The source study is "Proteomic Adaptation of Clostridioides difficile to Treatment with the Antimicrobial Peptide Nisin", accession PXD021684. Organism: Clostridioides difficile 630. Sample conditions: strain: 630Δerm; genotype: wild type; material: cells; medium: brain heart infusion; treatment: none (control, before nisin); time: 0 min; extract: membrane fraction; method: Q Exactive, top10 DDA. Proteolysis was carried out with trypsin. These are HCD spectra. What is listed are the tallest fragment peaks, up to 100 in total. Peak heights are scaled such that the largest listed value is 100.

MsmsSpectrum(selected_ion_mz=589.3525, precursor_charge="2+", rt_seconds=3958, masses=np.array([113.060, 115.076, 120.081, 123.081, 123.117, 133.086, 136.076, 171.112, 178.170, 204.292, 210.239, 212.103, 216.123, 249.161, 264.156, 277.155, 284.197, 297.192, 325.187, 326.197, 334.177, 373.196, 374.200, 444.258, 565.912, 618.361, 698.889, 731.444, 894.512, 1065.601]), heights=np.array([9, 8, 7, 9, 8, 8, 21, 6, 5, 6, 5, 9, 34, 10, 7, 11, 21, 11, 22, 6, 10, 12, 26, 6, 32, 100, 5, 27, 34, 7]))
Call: LGIYLPGGLFK
P(correct): 0.90
Formula: C59H92N12O13; Theoretical neutral mass: 1176.6907 Da; Species: Clostridioides difficile; Order not fixed by the main ion series: L1-G2, P6-K11
Marked peaks: 618.361 (y6); 894.512 (y8); 731.444 (y7); 325.187 (int(LPGG)); 284.197 (b3); 136.076 (imm Y); 277.155 (y2-NH3); 334.177 (int(GIY)); 212.103 (int(PGG)); 120.081 (imm F); 171.112 (b2)